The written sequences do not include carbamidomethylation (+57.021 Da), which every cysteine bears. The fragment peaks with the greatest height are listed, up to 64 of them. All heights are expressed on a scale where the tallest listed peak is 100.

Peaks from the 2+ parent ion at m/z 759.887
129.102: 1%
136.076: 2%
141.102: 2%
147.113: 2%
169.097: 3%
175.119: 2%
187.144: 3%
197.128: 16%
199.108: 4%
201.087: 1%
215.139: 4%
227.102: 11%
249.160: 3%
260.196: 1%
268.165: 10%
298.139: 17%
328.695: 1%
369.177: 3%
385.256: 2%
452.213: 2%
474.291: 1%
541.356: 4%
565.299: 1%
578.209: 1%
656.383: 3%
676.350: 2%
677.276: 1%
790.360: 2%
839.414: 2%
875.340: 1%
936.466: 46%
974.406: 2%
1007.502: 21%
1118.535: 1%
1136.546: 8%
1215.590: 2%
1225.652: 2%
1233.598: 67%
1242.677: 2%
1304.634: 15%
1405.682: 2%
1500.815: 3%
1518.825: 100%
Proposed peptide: ITAPEAPYSDDVLK - 0.99
Modified residues: none | Calculated mass: 1517.7613 Da | Bond coverage: 11 of 13 | Measured neutral mass: 1517.759 Da | Order taken from the database: S9-D10, D11-V12
Fragment annotation: 147.11 y1, 260.20 y2, 474.29 y4, 676.35 y6, 839.41 y7, 936.47 y8, 1007.50 y9, 1136.55 y10, 1233.60 y11, 1304.63 y12, 1405.68 y13, 215.14 b2, 129.10 y1-H2O, 1118.54 y10-H2O, 1215.59 y11-H2O, 197.13 b2-H2O, 268.17 b3-H2O, 565.30 b6-H2O, 187.14 a2, 141.10 int(AP-CO), 169.10 int(AP), 199.11 int(PE-CO), 201.09 int(EA), 227.10 int(PE), 298.14 int(APE), 369.18 int(APEA), 578.21 int(PYSDD), 677.28 int(PYSDDV), 136.08 imm. Y

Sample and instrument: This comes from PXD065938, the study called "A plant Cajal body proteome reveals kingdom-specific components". Sample: Nicotiana benthamiana. Recorded for this sample: material: leaf nuclear fractions and isolated Cajal bodies; extract: fluorescence-activated sorted nuclei and particles, crosslink reversed; method: label-free, Orbitrap Exploris 480, top20 HCD; pooled peak list. The proteins were cleaved with trypsin. Fragments with a clear isotope pattern were recalculated as singly charged ions.